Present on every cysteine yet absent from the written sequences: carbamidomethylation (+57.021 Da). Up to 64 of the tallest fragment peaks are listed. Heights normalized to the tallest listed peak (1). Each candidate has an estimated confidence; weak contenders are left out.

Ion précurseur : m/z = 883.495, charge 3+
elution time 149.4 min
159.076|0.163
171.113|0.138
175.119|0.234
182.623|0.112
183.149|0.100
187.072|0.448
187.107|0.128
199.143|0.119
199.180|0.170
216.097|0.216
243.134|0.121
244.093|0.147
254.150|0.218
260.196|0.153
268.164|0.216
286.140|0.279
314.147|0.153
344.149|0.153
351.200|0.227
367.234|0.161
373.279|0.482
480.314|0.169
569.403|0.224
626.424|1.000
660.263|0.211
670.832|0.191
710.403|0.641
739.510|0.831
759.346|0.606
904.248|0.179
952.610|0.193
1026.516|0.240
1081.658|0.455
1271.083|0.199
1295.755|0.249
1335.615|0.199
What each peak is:
  159.076 GT internal
  171.113 LG internal
  216.097 b2
  244.093 EN internal
  254.150 GPV internal
  260.196 y2
  268.164 PLG internal
  314.147 QQG internal
  367.234 VPLG internal
  373.279 y3
  569.403 y5
  626.424 y6
  739.510 y7
  759.346 b7
  952.610 y9
  1026.516 b10
  1081.658 y10
  1295.755 y12
Best match: SQQGQMVPLGTLIDVENVLGPVLLK (prob. 90%)
PTMs: none | Monoisotopic mass: 2647.4619 Da | Bond coverage: 11 of 24 | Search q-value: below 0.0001 | Precursor neutral mass: 2647.463 Da

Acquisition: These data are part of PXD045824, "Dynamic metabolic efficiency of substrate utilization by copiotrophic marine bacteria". The study's record names Alteromonas macleodii and Ruegeria pomeroyi DSS-3. The sample: strain: DSS-3; material: cells; medium: acetate. Proteins were digested with trypsin. Acquired on Orbitrap Fusion.